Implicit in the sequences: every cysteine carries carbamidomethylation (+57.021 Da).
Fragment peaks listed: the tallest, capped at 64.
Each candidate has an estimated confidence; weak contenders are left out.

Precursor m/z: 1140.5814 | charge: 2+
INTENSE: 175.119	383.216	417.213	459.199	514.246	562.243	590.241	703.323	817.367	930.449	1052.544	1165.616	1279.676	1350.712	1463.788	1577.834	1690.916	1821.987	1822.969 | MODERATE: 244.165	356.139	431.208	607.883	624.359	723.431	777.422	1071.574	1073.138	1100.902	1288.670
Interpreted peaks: y1 +R = 175.119; y3 +AH = 383.216; y5 +QI = 624.359; y6 +V = 723.431; y9 +AEE = 1052.544; y10 +L = 1165.616; y11 +N = 1279.676; y12 +A = 1350.712; y13 +L = 1463.788; y14 +N = 1577.834; y15 +L = 1690.916; y16 +M = 1821.987; b4 = 459.199; b5 +M = 590.241; b6 +L = 703.323; b7 +N = 817.367; b8 +L = 930.449; a5 = 562.243; internal SHM = 356.139
Rank 1: SFSHMLNLANLAEEVQIAHR (very strong)
Modified residues: none | Formula: C99H158N30O30S | Mass error: +0.1 ppm | Intensity explained: 74% | Cleavages seen: 12 of 19 | Source protein: phosphoenolpyruvate carboxylase (KK1_014855, A0A151SX88) | Position in protein: 97-116 | Species: Cajanus cajan | Measured neutral mass: 2279.148 Da | Residues whose order the peaks leave open: S1-H4, A12-E14, Q16-I17, A18-H19

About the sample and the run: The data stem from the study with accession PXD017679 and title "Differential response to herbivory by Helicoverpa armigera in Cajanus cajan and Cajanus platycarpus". The sample comes from Cajanus cajan. Experimental condition: material: leaf. Protease: trypsin. Instrument | Q Exactive HF.